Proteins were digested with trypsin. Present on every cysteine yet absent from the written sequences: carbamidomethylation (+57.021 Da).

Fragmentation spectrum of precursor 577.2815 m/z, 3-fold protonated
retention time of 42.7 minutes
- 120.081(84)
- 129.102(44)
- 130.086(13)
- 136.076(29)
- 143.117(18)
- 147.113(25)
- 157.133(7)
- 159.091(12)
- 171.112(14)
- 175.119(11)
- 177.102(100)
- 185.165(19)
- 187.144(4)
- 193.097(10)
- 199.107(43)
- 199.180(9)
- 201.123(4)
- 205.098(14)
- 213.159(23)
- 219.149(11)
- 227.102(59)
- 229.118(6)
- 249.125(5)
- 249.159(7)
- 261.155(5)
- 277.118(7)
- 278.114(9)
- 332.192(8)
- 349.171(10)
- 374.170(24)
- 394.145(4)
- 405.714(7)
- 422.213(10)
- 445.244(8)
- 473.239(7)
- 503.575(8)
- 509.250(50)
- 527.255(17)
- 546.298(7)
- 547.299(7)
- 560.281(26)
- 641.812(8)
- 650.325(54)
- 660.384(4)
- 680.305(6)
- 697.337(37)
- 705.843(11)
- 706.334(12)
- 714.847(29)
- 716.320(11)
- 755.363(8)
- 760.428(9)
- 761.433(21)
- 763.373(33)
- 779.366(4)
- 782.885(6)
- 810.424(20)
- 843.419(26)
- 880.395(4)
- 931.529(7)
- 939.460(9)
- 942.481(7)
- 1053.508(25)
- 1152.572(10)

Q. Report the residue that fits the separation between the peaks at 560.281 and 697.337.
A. Difference 137.056, in line with histidine (H) (residue mass 137.059).

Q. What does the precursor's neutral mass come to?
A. Multiplying (m/z − 1.00728) by 3 gives a neutral mass of 1728.823 Da.

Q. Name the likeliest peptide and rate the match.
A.
- GFPEFVNELHNNGQK - 99%

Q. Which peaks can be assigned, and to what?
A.
- y1, 147.113
- y3, 332.192
- y5, 560.281
- y6, 697.337
- y6^2+, 349.171
- y7, 810.424
- y7^2+, 405.714
- y8, 939.460
- y9, 1053.508
- y9^2+, 527.255
- y10, 1152.572
- y11^2+, 650.325
- y12^2+, 714.847
- y13^2+, 763.373
- y13^3+, 509.250
- b2, 205.098
- y1-18, 129.102
- y1-17, 130.086
- y6-17, 680.305
- y11-17^2+, 641.812
- y12-18^2+, 705.843
- y12-17^2+, 706.334
- a2, 177.102
- internal PE-28, 199.107
- internal PE, 227.102
- internal EF-28, 249.125
- internal EF, 277.118
- internal FPE, 374.170
- internal PEFV, 473.239
- internal PEFVNE, 716.320
- F immonium, 120.081